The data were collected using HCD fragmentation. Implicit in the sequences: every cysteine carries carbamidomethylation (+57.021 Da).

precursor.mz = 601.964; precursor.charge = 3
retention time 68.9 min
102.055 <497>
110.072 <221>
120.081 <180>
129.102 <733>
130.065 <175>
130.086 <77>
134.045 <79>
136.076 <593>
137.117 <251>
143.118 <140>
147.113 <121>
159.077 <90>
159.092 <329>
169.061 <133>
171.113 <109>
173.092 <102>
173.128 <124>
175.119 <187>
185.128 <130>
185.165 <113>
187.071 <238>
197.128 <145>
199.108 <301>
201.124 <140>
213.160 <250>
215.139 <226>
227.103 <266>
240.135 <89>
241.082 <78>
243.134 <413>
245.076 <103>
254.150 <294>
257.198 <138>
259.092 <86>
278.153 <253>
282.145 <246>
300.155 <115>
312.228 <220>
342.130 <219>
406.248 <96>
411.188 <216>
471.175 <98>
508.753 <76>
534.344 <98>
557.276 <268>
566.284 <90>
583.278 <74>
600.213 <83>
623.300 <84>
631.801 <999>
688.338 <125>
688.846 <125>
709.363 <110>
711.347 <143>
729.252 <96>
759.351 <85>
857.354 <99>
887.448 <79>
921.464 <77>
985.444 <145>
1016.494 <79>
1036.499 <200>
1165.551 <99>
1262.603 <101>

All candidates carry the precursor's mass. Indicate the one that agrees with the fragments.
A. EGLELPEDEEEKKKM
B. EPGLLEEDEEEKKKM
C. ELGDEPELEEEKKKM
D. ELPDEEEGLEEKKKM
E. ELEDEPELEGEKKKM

Which one? A, EGLELPEDEEEKKKM. Matching the b and y ions to the spectrum gives 12 for A, 8 for B, 6 for C, 4 for D and 4 for E.

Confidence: 99%
Fragment matches: y2 (278.153), y3 (406.248), y4 (534.344), y7 (921.464), y8 (1036.499), y9 (1165.551), y9++ (583.278), y10 (1262.603), y10++ (631.801), y11++ (688.338), b2 (187.071), b3 (300.155), b2-H2O (169.061), b3-H2O (282.145), b4-H2O (411.188), a1 (102.055), a2 (159.077), internal PED (342.130), internal PEDE (471.175), internal PEDEE (600.213), y11++ M+1 (688.846)